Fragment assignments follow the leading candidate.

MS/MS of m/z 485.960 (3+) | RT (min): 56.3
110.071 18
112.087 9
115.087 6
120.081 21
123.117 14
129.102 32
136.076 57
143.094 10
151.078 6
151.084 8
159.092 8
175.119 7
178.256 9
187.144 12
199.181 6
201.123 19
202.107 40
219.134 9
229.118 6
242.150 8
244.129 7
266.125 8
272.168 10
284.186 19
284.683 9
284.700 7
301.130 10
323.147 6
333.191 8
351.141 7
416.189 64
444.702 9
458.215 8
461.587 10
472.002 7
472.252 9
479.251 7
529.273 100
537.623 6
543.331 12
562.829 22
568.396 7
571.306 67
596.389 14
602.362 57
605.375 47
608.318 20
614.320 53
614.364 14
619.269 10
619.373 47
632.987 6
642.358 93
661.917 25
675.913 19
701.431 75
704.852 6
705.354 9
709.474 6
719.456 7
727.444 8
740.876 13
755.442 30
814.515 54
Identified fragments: {"y2 +IS": 219.134, "y6": 602.362, "y7 +V": 701.431, "y8 +I": 814.515, "b3^2 +RGS": 151.084, "b4 +D": 416.189, "b5 +I": 529.273, "b6 +I": 642.358, "b7 +I": 755.442, "b11^2": 562.829, "b12^2 +I": 619.373, "b13^2 +I": 675.913, "y2-18": 201.123, "a6": 614.364, "a7": 727.444, "DI internal": 229.118, "imm(R-17)": 112.087}
Interpretation: RGSDIIIVGRGIIS
Estimated probability: 0.99
Could also be: nothing close
Modifications: none | Chemical formula: C63H114N20O19 | Calculated monoisotopic mass: 1454.8569 Da | Backbone bonds with an ion: 9 of 13 | Protein: Uridine 5'-monophosphate synthase (UMPS, P11172) | Species: Homo sapiens | Measured neutral mass: 1454.858 Da | Residues whose order the peaks leave open: R1-S3, G9-G11

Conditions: The specimen is from Homo sapiens. Experimental condition: material: brain tumor tissue; clinical group: medulloblastoma; extract: HLA class II immunoprecipitation (Tü39 and L243). The peptides under study were measured in the absence of a protease digestion step. Recorded with HCD fragmentation (instrument: Orbitrap Fusion Lumos).